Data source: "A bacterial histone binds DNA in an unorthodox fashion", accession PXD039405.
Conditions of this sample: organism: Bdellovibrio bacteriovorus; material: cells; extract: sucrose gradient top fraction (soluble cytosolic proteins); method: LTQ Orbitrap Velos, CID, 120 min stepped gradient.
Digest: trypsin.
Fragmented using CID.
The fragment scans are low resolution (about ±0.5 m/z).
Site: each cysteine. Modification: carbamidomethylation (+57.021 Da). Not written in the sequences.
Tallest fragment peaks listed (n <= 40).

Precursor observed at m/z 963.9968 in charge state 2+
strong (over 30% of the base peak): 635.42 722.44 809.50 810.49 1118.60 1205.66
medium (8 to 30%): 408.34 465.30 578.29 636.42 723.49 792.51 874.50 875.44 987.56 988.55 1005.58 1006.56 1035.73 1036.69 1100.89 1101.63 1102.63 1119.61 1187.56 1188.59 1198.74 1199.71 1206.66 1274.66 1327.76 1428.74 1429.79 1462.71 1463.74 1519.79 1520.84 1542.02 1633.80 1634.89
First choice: NEAALTEYLLSSGLGNFK [0.99]
Modified residues: none
Elemental formula: C86H135N21O29
Monoisotopic mass: 1925.9735 Da
Precursor error: +2.9 ppm
Matched intensity: 97%
Bond coverage: 13 of 17
Source protein: DNA gyrase subunit B (gyrB, Q6MRR8)
Observed mass: 1925.979 Da
Annotation: {"y(3)": 408.34, "y(4)": 465.30, "y(5)": 578.29, "y(6)": 635.42, "y(6) M+1": 636.42, "y(7)": 722.44, "y(7) M+1": 723.49, "y(8)-NH3": 792.51, "y(8)": 809.50, "y(8) M+1": 810.49, "b(8)-H2O": 874.50, "b(8)-NH3": 875.44, "b(9)-H2O": 987.56, "b(9)-NH3": 988.55, "b(9)": 1005.58, "b(9) M+1": 1006.56, "y(10)": 1035.73, "y(10) M+1": 1036.69, "b(10)-NH3": 1101.63, "b(10)-NH3 M+1": 1102.63, "b(10)": 1118.60, "b(10) M+1": 1119.61, "b(11)-H2O": 1187.56, "y(11)": 1198.74, "y(11) M+1": 1199.71, "b(11)": 1205.66, "b(11) M+1": 1206.66, "b(12)-H2O": 1274.66, "y(12)": 1327.76, "y(13)": 1428.74, "y(13) M+1": 1429.79, "b(14)": 1462.71, "b(14) M+1": 1463.74, "b(15)": 1519.79, "b(15) M+1": 1520.84, "y(14)": 1542.02, "b(16)": 1633.80, "b(16) M+1": 1634.89}